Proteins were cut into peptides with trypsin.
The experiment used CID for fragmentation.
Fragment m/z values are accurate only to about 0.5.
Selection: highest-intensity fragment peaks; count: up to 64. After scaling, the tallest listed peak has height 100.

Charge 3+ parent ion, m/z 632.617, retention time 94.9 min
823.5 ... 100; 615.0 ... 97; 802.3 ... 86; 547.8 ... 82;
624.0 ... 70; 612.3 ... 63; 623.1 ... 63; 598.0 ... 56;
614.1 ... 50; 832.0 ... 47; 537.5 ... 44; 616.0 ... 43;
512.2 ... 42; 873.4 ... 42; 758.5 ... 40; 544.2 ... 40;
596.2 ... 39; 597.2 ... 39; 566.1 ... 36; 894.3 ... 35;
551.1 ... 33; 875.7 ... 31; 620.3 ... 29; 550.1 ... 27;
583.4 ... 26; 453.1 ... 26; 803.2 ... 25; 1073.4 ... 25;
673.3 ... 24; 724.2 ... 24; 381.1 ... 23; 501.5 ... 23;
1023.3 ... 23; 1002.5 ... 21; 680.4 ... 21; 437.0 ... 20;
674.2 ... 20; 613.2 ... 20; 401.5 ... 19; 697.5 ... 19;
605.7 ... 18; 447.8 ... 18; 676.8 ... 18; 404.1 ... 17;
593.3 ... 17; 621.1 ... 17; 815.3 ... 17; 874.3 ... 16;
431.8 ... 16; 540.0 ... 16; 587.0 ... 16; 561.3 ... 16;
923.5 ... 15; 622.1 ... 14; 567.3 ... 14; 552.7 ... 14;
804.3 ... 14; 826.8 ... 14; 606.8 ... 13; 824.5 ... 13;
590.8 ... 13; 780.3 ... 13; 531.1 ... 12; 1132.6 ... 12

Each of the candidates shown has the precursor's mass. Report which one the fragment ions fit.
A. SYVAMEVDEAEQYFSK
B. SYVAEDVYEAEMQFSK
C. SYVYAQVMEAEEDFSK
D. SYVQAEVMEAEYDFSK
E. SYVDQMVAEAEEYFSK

Final answer: E, SYVDQMVAEAEEYFSK.

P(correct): 99%
Fragment matches:
381.1 → y3 +FSK
544.2 → y4 +Y
673.3 → y5 +E
802.3 → y6 +E
873.4 → y7 +A
1002.5 → y8 +E
1073.4 → y9 +A
537.5 → y9^2
587.0 → y10^2 +V
823.5 → y14^2
593.3 → b5
724.2 → b6 +M
894.3 → b8 +VA
447.8 → b8^2
1023.3 → b9 +E
512.2 → b9^2
547.8 → b10^2 +A
612.3 → b11^2 +E
676.8 → b12^2 +E
758.5 → b13^2 +Y
832.0 → b14^2 +F
875.7 → b15^2 +S
803.2 → y6+i
874.3 → y7+i